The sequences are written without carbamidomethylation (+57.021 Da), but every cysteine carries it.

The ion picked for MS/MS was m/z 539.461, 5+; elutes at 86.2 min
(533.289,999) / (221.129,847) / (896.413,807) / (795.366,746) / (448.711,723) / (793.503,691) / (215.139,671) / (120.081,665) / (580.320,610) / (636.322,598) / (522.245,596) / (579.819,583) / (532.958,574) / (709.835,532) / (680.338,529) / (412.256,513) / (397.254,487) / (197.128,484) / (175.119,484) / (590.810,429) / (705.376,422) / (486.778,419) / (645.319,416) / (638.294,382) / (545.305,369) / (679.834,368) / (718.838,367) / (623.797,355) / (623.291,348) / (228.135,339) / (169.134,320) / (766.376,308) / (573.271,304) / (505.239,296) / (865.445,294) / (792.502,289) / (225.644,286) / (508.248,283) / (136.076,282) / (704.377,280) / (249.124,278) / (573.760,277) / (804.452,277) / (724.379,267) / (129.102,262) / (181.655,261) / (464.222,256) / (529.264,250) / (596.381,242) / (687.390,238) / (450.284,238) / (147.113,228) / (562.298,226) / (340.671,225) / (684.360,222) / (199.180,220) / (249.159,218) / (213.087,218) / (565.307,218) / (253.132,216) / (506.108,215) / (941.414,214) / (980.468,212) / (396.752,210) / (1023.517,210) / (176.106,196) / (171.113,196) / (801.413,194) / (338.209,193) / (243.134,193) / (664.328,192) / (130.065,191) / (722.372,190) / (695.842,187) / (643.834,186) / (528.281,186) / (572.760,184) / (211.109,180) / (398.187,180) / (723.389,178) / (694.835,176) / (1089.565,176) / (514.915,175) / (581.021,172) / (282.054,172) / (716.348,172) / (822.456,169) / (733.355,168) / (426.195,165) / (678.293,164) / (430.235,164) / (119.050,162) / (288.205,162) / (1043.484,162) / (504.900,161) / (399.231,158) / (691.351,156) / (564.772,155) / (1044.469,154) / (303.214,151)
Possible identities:
* EIILLHHTDCGM(ox)LTFTDDDFKR (0.99)
Elemental formula: C117H181N31O38S2
Theoretical neutral mass: 2692.2625 Da
Organism: Mycobacterium tuberculosis
Observed mass: 2692.269 Da
Assignments: {"immonium F": 120.081, "y1": 175.119, "a2": 215.139, "y3²⁺": 225.644, "b2": 243.134, "y2": 303.214, "b3-H2O": 338.209, "y5²⁺": 340.671, "y6²⁺": 398.187, "y7²⁺": 448.711, "y3": 450.284, "y8²⁺": 522.245, "y4": 565.307, "b11-H2O²⁺": 636.322, "b11²⁺": 645.319, "y5": 680.338, "b12-H2O²⁺": 709.835, "b12²⁺": 718.838, "b13-H2O²⁺": 766.376, "y6": 795.366, "y7": 896.413, "y8": 1043.484}

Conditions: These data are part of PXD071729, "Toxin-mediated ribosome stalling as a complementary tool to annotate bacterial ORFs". Sample species: Mycobacterium tuberculosis H37Rv. Digestion enzyme: trypsin. MS instrument: Orbitrap Eclipse.